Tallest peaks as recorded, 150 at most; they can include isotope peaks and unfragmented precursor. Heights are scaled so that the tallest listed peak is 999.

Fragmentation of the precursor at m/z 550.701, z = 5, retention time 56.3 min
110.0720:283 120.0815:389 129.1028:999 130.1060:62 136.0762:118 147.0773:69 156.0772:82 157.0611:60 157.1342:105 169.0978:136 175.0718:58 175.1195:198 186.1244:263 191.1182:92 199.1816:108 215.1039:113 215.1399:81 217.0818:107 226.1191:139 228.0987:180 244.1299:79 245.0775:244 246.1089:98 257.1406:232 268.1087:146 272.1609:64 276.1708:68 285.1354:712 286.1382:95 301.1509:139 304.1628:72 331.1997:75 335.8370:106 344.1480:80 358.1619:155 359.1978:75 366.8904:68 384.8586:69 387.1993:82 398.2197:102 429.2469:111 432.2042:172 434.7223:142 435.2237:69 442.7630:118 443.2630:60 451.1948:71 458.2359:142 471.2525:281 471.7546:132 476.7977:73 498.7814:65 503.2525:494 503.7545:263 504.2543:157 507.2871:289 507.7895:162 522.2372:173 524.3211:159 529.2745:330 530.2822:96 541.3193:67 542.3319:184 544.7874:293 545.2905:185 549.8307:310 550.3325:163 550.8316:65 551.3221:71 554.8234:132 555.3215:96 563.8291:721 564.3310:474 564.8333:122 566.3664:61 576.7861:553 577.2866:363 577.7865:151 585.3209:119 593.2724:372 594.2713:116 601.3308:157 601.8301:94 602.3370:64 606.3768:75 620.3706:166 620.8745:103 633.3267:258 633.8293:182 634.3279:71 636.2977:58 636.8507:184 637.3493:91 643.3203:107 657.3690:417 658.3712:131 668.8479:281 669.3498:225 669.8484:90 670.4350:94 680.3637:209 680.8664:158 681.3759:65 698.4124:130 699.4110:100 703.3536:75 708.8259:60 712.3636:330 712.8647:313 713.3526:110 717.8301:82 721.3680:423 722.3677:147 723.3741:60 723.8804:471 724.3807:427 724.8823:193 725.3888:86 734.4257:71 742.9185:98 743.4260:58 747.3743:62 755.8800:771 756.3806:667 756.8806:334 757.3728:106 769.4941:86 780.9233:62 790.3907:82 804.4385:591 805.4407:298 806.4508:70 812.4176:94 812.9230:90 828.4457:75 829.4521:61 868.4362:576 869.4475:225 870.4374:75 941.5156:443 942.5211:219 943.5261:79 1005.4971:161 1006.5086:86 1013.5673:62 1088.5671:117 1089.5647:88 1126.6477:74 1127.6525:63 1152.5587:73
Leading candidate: GKDKLKVDELISSAIFHFKAAM[Oxidation]ER
Est. probability: 99%
Molecular formula: C123H201N33O36S
Theoretical neutral mass: 2748.4633 Da
Matched intensity: 80%
From protein: Interferon-induced protein with tetratricopeptide repeats 5 (IFIT5, Q13325)
Protein's organism: Homo sapiens
Measured neutral mass: 2748.469 Da
Residues whose order the peaks leave open: G1-K2, K6-V7
Peak assignments: 175.1195 y1, 304.1628 y2, 451.1948 y3, 522.2372 y4, 593.2724 y5, 721.3680 y6, 868.4362 y7, 434.7223 y7^2, 1005.4971 y8, 503.2525 y8^2, 335.8370 y8^3, 1152.5587 y9, 576.7861 y9^2, 384.8586 y9^3, 633.3267 y10^2, 668.8479 y11^2, 712.3636 y12^2, 755.8800 y13^2, 812.4176 y14^2, 186.1244 b2, 301.1509 b3, 429.2469 b4, 542.3319 b5, 769.4941 b7, 442.7630 b8^2, 1013.5673 b9, 507.2871 b9^2, 1126.6477 b10, 563.8291 b10^2, 620.3706 b11^2, 742.9185 b14^2, 387.1993 y3-64, 458.2359 y4-64, 529.2745 y5-64, 657.3690 y6-64, 703.3536 y6-18, 804.4385 y7-64, 471.2525 y8-64^2, 1088.5671 y9-64, 544.7874 y9-64^2, 601.3308 y10-64^2, 636.8507 y11-64^2, 680.3637 y12-64^2, 723.8804 y13-64^2, 169.0978 b2-17, 524.3211 b5-18, 554.8234 b10-18^2, 147.0773 internal SS-28, 157.0611 internal SS-18, 175.0718 internal SS, 215.1039 internal VD, 217.0818 internal DE-28, 228.0987 internal SSA-18, 244.1299 internal KD, 245.0775 internal DE, 246.1089 internal SSA, 257.1406 internal FH-28, 272.1609 internal SAI, 276.1708 internal FK, 285.1354 internal FH, 344.1480 internal VDE, 358.1619 internal DEL, 398.2197 internal IFH, 432.2042 internal FHF, 545.2905 internal IFHF, 110.0720 imm H, 120.0815 imm F, 286.1382 internal FH M+1, 435.2237 y7^2 M+1, 443.2630 b8^2 M+1, 471.7546 y8-64^2 M+1, 503.7545 y8^2 M+1, 504.2543 y8^2 M+2, 507.7895 b9^2 M+1, 530.2822 y5-64 M+1, 555.3215 b10-18^2 M+1, 564.3310 b10^2 M+1, 564.8333 b10^2 M+2, 577.2866 y9^2 M+1, 577.7865 y9^2 M+2, 594.2713 y5 M+1, 601.8301 y10-64^2 M+1, 602.3370 y10-64^2 M+2, 620.8745 b11^2 M+1, 633.8293 y10^2 M+1, 634.3279 y10^2 M+2, 637.3493 y11-64^2 M+1, 658.3712 y6-64 M+1, 669.3498 y11^2 M+1, 669.8484 y11^2 M+2, 680.8664 y12-64^2 M+1, 712.8647 y12^2 M+1, 722.3677 y6 M+1, 723.3741 y6 M+2, 724.3807 y13-64^2 M+1, 724.8823 y13-64^2 M+2, 725.3888 y13-64^2 M+3, 743.4260 b14^2 M+1, 756.3806 y13^2 M+1, 756.8806 y13^2 M+2, 805.4407 y7-64 M+1, 806.4508 y7-64 M+2, 812.9230 y14^2 M+1, 869.4475 y7 M+1, 1006.5086 y8 M+1, 1089.5647 y9-64 M+1, 1127.6525 b10 M+1

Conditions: The sample was taken from Homo sapiens. Proteins were subjected to digestion with trypsin. Ions fragmented via HCD.